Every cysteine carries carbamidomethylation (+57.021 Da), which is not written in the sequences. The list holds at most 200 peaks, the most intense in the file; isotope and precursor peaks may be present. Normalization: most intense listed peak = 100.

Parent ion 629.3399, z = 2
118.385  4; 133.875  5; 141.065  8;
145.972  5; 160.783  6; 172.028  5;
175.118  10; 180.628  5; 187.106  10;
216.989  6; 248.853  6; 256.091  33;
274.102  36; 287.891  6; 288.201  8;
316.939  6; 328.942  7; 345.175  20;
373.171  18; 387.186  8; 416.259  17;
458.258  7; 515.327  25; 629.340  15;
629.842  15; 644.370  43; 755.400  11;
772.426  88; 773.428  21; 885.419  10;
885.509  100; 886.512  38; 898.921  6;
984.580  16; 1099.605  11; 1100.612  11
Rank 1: GTN[Deamidated]VLQEVQLR (0.99)
Modified residues: deamidation on N3; Elemental formula: C53H92N16O19; Monoisotopic mass: 1256.6725 Da; Precursor mass error: -5.7 ppm; Bond coverage: 9 of 10; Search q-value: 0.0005; Organism: Mus musculus; Observed mass: 1256.665 Da
Identified fragments: b2-H2O 141.065, y1 175.118, b3-H2O 256.091, b3 274.102, y2 288.201, a4 345.175, b4 373.171, y3 416.259, y4 515.327, precursor^2 629.340, precursor^2 M+1 629.842, y5 644.370, y6-NH3 755.400, y6 772.426, y6 M+1 773.428, y7 885.509, y7 M+1 886.512, y8 984.580, y9 1099.605, y9 M+1 1100.612

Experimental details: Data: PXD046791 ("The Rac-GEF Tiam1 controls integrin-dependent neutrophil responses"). Sample from Mus musculus. Conditions of this sample: material: neutrophils; treatment: fMLP; bait GST-Rac1-G15A; extract: GST-Rac1-G15A pull-down, high-pH reversed-phase fractions. Digest: trypsin. Instrument: Orbitrap Fusion Lumos (fragmentation by HCD).